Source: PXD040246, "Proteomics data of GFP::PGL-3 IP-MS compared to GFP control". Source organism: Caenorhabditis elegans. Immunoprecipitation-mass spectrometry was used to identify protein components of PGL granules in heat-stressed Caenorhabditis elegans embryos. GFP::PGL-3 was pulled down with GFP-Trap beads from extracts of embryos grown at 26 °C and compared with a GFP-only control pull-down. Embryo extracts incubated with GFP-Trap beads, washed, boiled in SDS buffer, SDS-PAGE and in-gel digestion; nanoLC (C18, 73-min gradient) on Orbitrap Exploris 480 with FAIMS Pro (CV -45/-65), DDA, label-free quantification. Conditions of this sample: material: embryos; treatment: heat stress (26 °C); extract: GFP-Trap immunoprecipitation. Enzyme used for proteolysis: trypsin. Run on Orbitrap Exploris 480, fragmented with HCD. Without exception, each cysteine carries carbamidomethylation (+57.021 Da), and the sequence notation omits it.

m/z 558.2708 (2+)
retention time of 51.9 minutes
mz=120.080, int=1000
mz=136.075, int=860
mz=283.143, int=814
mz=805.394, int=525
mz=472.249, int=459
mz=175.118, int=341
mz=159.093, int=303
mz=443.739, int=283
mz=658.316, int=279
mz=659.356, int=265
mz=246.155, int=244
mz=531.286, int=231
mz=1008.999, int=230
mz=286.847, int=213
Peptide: FYFWPEAR - very strong
Elemental formula: C57H70N12O12
Monoisotopic mass: 1114.5236 Da
Explained intensity: 75%
Bonds covered: 4 of 7
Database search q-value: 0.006
Peak assignments:
| m/z | ion |
|---|---|
| 120.080 | Imm-F |
| 136.075 | Imm-Y |
| 283.143 | a2 |
| 805.394 | y6 |
| 472.249 | y4 |
| 175.118 | y1 |
| 159.093 | Imm-W |
| 246.155 | y2 |